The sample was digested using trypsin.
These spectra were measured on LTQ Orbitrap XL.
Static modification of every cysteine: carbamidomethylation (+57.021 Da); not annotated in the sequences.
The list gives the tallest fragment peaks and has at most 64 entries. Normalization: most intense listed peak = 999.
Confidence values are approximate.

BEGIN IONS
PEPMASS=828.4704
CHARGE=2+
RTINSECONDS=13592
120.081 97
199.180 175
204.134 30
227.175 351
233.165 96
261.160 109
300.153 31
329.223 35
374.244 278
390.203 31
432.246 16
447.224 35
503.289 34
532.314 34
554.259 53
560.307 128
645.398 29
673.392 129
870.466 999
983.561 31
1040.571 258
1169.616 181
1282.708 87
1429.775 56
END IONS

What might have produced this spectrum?
ILFLEGIPNVQDLGK
Match confidence: 85%
Could also be: ILFLEGLPNVQDLGK (10%)

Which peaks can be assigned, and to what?
204.134 → y2
432.246 → y4
560.307 → y5
870.466 → y8
983.561 → y9
1040.571 → y10
1169.616 → y11
1282.708 → y12
1429.775 → y13
227.175 → b2
374.244 → b3
673.392 → b6
199.180 → a2
645.398 → a6
233.165 → internal LF-28
261.160 → internal LF
300.153 → internal LEG
390.203 → internal FLE
447.224 → internal FLEG
503.289 → internal LFLE
554.259 → internal PNVQD
120.081 → immonium F

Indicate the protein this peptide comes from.
Bacterioferritin (bfr-II, Q88NX1), residues 62 to 76.

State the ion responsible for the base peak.
m/z 870.466 is assigned as y8, that is, the last 8 residues (PNVQDLGK), charge 1+.

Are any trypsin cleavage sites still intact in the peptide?
Zero.